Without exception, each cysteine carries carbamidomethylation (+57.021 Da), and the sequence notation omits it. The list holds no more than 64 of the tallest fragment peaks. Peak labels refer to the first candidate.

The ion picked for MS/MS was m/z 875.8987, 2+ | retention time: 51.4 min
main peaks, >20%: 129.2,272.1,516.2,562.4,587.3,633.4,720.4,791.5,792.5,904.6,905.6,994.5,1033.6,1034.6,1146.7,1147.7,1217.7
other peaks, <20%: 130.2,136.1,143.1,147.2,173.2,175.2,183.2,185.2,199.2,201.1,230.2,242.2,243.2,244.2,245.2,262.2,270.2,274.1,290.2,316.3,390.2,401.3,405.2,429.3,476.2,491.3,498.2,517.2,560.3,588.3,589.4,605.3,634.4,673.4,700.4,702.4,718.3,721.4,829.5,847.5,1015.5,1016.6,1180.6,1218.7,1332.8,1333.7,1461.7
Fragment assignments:
175.2: y1
390.2: y4
491.3: y5
562.4: y6
633.4: y7
720.4: y8
791.5: y9
904.6: y10
1033.6: y11
1146.7: y12
1217.7: y13
1332.8: y14
1461.7: y15
290.2: b2
605.3: b5
718.3: b6
847.5: b7
244.2: y2-H2O
316.3: y3-NH3
702.4: y8-H2O
1015.5: y11-H2O
272.1: b2-H2O
401.3: b3-H2O
516.2: b4-H2O
587.3: b5-H2O
700.4: b6-H2O
829.5: b7-H2O
262.2: y2 or a2
517.2: b4-H2O 13C
634.4: y7 13C
721.4: y8 13C
792.5: y9 13C
905.6: y10 13C
1034.6: y11 13C
1147.7: y12 13C
1218.7: y13 13C
1333.7: y14 13C
Possible peptides:
1. ECEDALELASAATGASR, 0.99
Precursor mass error: -0.6 ppm | Explained intensity: 75% | Bond coverage: 13 of 16 | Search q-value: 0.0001 | Protein's organism: Exaiptasia diaphana

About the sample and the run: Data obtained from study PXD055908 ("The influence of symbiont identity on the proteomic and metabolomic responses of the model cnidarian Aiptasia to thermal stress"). Biological source: Exaiptasia diaphana. Sample conditions: material: host tissue fraction (symbionts removed). Proteins were proteolysed with trypsin. Acquisition details: instrument Orbitrap Fusion Lumos, fragmentation HCD. Fragment m/z values are accurate only to about 0.5.